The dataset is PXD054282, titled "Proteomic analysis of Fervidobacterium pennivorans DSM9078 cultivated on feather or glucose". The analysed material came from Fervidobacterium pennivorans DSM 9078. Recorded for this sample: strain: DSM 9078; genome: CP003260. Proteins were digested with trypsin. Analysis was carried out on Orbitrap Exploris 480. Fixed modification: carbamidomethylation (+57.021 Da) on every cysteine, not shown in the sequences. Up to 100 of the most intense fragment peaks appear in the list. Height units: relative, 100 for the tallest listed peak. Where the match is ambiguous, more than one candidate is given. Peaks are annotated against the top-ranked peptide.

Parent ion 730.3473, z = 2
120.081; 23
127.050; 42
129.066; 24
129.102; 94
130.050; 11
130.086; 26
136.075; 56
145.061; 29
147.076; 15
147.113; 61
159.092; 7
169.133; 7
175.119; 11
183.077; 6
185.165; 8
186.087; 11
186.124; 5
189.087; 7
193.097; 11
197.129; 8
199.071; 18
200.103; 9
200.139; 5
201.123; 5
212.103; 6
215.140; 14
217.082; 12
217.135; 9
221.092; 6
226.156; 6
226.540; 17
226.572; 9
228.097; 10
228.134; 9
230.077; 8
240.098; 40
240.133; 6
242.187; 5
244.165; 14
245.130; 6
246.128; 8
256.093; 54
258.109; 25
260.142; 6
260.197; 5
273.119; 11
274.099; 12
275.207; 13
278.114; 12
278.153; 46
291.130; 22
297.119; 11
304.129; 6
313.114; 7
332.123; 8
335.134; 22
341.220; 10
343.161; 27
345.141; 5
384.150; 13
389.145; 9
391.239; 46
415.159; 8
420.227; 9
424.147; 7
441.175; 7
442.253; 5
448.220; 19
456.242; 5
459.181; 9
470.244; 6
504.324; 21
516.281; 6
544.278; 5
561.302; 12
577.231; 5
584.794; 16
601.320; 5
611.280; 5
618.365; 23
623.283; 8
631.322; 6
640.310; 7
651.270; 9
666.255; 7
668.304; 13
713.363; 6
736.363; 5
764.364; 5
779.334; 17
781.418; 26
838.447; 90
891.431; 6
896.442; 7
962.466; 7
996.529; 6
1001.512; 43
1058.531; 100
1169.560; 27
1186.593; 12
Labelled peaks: y1 at 147.113; y2 at 278.153; y3 at 391.239; y4 at 504.324; y5 at 618.365; y7 at 838.447; y8 at 1001.512; y9 at 1058.531; y10 at 1186.593; b2 at 145.061; b3 at 274.099; b5 at 459.181; y1-H2O at 129.102; y1-NH3 at 130.086; y2-H2O at 260.142; y10-NH3 at 1169.560; b2-H2O at 127.050; b3-H2O at 256.093; b4-H2O at 384.150; b5-H2O at 441.175; QG internal at 186.087; SE-CO internal at 189.087; GY-CO internal at 193.097; SE-H2O internal at 199.071; NI-CO internal at 200.139; SE internal at 217.082; LM-CO internal at 217.135; GY internal at 221.092; NI internal at 228.134; EQ-H2O internal at 240.098; LM internal at 245.130; EQ internal at 258.109; YN internal at 278.114; GYN internal at 335.134; NIL internal at 341.220; SEQ internal at 345.141; GYNI internal at 448.220; imm. Y at 136.075
Possible identities:
* GSEQGYGYNILMK (99%)
Calculated mass: 1458.6813 Da; Precursor mass error: -0.9 ppm; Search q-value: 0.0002